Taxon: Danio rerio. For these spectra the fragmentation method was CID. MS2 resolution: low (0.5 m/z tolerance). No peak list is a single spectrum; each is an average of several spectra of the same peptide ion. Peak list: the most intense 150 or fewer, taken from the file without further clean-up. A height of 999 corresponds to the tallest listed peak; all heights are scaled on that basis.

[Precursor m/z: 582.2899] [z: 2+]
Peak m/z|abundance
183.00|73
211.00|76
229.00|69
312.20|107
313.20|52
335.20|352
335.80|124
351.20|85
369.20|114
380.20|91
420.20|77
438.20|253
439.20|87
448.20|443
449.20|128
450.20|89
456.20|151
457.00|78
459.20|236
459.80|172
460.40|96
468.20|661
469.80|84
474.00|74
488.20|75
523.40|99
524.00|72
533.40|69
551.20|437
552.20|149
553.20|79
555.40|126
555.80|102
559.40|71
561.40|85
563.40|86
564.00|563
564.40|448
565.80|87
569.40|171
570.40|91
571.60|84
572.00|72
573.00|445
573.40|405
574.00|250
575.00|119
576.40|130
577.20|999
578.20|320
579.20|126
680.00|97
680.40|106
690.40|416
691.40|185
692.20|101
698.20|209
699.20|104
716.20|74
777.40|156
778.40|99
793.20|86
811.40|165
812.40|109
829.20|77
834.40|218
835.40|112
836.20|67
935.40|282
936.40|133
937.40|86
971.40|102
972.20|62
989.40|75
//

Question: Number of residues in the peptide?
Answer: It contains 10 residues.

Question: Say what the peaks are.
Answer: {"335.20": "y2 +C(+57.02)R", "448.20": "y3 +L", "577.20": "y4 +E", "690.40": "y5 +I", "777.40": "y6 +S", "834.40": "y7 +G", "935.40": "y8 +T", "468.20": "y8 2+", "229.00": "b2 +EV", "716.20": "b7", "989.40": "b9 +LC(+57.02)", "211.00": "b2-H2O", "312.20": "b3-H2O", "369.20": "b4-H2O", "456.20": "b5-H2O", "811.40": "b8-H2O", "971.40": "b9-H2O", "573.00": "prec-H2O 2+", "449.20": "y3 isotope", "578.20": "y4 isotope", "691.40": "y5 isotope", "778.40": "y6 isotope", "812.40": "b8-H2O isotope", "835.40": "y7 isotope", "936.40": "y8 isotope"}

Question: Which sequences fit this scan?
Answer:
1) EVTGSIELC(+57.02)R, probability 99%

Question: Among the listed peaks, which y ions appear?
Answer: y2, y3, y4, y5, y6, y7 and y8.

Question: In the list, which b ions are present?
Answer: b2, b7 and b9.